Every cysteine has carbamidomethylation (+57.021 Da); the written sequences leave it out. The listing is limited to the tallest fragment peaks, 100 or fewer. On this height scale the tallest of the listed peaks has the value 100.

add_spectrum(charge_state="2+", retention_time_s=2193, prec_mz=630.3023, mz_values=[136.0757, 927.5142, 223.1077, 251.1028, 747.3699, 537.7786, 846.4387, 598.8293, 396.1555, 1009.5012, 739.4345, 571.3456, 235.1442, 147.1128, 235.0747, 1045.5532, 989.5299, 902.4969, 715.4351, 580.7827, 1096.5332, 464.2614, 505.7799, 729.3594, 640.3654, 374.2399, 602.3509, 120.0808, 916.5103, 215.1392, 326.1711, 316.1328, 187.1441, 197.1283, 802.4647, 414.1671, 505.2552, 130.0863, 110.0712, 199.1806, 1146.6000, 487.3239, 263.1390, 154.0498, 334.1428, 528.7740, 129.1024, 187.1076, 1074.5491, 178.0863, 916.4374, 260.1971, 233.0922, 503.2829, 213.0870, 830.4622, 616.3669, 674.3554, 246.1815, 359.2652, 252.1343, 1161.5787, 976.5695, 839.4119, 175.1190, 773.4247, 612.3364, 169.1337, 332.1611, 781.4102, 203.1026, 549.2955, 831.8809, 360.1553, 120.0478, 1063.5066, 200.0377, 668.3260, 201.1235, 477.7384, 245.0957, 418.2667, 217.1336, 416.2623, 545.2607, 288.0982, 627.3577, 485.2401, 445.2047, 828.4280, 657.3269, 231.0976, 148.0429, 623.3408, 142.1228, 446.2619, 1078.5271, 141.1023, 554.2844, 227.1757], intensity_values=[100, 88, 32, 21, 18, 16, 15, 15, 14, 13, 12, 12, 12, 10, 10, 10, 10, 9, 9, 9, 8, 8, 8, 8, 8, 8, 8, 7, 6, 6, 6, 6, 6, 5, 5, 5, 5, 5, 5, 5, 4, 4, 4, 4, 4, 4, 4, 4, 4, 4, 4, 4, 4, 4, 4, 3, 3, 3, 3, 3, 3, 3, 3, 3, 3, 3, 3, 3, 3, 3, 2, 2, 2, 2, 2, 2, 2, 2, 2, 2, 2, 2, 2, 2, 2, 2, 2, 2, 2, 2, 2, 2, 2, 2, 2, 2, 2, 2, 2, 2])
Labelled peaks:
y1 147.1128
y2 246.1815
y3 359.2652
y6 747.3699
y7 846.4387
y8 1009.5012
y8(2+) 505.2552
y9 1096.5332
b2 251.1028
b3 414.1671
y1-H2O 129.1024
y1-NH3 130.0863
y6-H2O 729.3594
y7-H2O 828.4280
y9-H2O 1078.5271
b2-H2O 233.0922
b3-H2O 396.1555
a2 223.1077
Imm-Y 136.0757
Sequence: YSYVCP[Oxidation]DLVK
ID confidence: 75%
Also possible: -
Precursor neutral mass: 1258.590 Da

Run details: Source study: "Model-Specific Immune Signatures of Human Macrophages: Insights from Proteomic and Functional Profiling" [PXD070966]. The analysed material came from Homo sapiens. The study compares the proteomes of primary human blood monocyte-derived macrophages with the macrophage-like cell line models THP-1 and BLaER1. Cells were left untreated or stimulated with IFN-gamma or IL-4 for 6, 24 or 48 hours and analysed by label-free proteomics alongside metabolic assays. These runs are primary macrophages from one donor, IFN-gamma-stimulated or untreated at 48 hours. The sample: material: PBMC-derived macrophages; treatment: IFN-gamma; dose: 10 ng/mL; time: 48 h; medium: RPMI-1640 with 5% human serum and M-CSF. Enzyme: trypsin. Note that the data were acquired on Orbitrap Exploris 480 with HCD fragmentation.